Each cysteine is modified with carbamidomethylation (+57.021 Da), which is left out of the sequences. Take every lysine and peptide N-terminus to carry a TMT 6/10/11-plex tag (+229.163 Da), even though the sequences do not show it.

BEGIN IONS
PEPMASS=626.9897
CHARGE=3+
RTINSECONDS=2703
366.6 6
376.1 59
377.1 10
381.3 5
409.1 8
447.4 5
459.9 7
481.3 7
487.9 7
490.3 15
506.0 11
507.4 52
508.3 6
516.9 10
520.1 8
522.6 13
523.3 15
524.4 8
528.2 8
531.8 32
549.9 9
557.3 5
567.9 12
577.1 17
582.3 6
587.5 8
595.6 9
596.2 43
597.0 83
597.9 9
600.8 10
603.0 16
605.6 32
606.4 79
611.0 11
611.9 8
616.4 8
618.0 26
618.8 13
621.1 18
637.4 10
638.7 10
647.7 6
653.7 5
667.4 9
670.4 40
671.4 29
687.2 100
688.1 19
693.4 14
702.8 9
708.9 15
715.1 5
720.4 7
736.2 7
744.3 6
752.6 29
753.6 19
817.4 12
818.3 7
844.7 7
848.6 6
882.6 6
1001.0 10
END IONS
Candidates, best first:
1) DESTGEITFYMK: 0.99
Theoretical neutral mass: 1877.9487 Da | Precursor mass error: -0.7 ppm | Share of listed intensity explained: 43% | Cleavages seen: 5 of 11 | Protein: Probable phospholipid-transporting ATPase IIA (ATP9A, O75110) | Residues: 557-568 | Organism: Homo sapiens | Neutral mass: 1877.947 Da | Order taken from the database: D1-I7
Fragment matches: y1 = 376.1, y1 M+1 = 377.1, y5²⁺ = 459.9, b7²⁺ = 481.3, y2-NH3 = 490.3, y2 = 507.4, y2 M+1 = 508.3, b8²⁺ = 531.8, b9-H2O²⁺ = 596.2, b9²⁺ = 605.6, p-H2O³⁺ = 621.1, y3 = 670.4, b10²⁺ = 687.2, b11²⁺ = 752.6, y4 = 817.4, y4 M+1 = 818.3

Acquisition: Biological source: Homo sapiens. Doxycycline-induced AT1R-APEX cells, biotin-phenol/H2O2 labeling, TCA precipitation, streptavidin enrichment, LysC/trypsin on-bead digestion, SL-TMT labeling and pooling, Sep-Pak C18; Orbitrap Fusion / Fusion Lumos LC-MS/MS. The sample: material: cells (streptavidin-enriched proximity-labeled proteins); genotype: doxycycline-inducible AT1R-APEX overexpression; extract: biotin-streptavidin enrichment; method: TMT multiplexed labeling, Orbitrap. Protein cleavage by trypsin. How were the ions fragmented? By CID. Fragment masses are of low resolution, good to about 0.5 m/z.